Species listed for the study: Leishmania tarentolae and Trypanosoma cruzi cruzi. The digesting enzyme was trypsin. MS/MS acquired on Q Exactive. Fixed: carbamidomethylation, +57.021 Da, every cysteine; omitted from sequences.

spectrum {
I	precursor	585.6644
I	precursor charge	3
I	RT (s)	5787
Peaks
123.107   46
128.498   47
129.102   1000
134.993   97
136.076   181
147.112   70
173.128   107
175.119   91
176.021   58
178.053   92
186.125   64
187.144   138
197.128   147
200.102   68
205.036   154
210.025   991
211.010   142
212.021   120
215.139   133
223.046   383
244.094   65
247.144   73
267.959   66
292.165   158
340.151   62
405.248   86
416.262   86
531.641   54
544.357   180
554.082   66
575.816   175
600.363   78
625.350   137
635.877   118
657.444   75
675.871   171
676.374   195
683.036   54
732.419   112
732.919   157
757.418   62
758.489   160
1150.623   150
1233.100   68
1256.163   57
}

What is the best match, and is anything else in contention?
YKITVNDYTIKAVAR
Chance of being right: 99%

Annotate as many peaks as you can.
- y1+ +R, 175.119
- y4+ +AVA, 416.262
- y5+ +K, 544.357
- y6+ +I, 657.444
- y7+ +T, 758.489
- y10+ +NDY, 1150.623
- y10++, 575.816
- y11++ +V, 625.350
- y12++ +T, 675.871
- y13++ +I, 732.419
- b2+ +YK, 292.165
- b3+ +I, 405.248
- Y immonium, 136.076
- y12++ iso1, 676.374
- y13++ iso1, 732.919

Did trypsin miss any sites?
Missed cleavages: 2; C-terminal to K2 and K11.

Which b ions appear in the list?
b2 and b3.

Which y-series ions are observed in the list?
y1, y4, y5, y6, y7, y10, y11, y12 and y13.